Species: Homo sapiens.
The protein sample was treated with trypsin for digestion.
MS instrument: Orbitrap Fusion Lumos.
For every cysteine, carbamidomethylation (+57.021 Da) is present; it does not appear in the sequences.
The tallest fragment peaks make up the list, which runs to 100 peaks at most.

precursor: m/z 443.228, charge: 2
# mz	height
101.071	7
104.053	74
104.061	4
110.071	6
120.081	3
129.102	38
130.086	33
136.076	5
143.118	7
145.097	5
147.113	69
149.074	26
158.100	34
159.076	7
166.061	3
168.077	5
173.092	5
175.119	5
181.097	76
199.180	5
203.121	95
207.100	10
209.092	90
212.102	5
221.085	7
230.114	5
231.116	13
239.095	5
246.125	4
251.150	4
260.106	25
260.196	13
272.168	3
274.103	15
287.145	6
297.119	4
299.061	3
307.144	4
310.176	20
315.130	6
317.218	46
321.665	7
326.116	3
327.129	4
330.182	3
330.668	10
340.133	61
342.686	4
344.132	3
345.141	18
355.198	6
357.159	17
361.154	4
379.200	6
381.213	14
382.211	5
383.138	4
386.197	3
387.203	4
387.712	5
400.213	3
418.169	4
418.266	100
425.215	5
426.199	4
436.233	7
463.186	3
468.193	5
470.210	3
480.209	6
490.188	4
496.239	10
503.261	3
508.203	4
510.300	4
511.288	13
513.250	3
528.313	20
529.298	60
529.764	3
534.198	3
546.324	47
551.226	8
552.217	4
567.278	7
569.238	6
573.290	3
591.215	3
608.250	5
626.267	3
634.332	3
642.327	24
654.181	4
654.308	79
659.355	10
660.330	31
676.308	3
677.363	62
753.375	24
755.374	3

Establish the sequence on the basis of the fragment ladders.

The neutral mass of the precursor (m/z 443.228, 2+) is 884.441 Da.

y ladder from the C-terminus, baseline water + proton = 19.018:
y1 147.113: +128.095 = K
y2 260.196: +113.083 = L/I
y3 317.218: +57.022 = G
y4 418.266: +101.048 = T
y5 546.324: +128.058 = Q
y6 677.363: +131.039 = M
Intact peptide (MH+) less the final y ion: 208.09 = a gap that could be A + H

b series from the N-terminal end, starting value H+ (1.007):
b2 209.092: +208.085 = a gap that could be A + H
b3 340.133: +131.041 = M
b4 468.193: +128.060 = Q
b5 569.238: +101.045 = T
From: last b ion; to: whole peptide (MH+ - H2O); difference: 298.20 = a gap, left open

These singly charged ions give only part of the sequence: (208.085 Da)MQTGLK. Read L as L or I.

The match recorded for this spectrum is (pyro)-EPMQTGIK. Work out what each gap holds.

(pyro)-EP weighs 208.085, for the gap of 208.085.
Whole peptide: calculated 884.443 Da, measured 884.441.

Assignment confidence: highly likely
Peaks accounted for: {"101.071": "immonium Q", "104.053": "immonium M", "129.102": "y1-H2O", "130.086": "y1-NH3", "147.113": "y1", "159.076": "int(TG)", "181.097": "a2", "209.092": "b2", "212.102": "int(QT-H2O)", "230.114": "int(QT)", "260.106": "int(MQ)", "260.196": "y2", "317.218": "y3", "330.182": "y6-H2O++", "340.133": "b3", "357.159": "int(PMQ)", "361.154": "int(MQT)", "379.200": "y7-NH3++", "387.712": "y7++", "418.266": "y4", "468.193": "b4", "528.313": "y5-H2O", "529.298": "y5-NH3", "546.324": "y5", "551.226": "b5-H2O", "552.217": "b5-NH3", "569.238": "b5", "608.250": "b6-H2O", "659.355": "y6-H2O", "677.363": "y6"}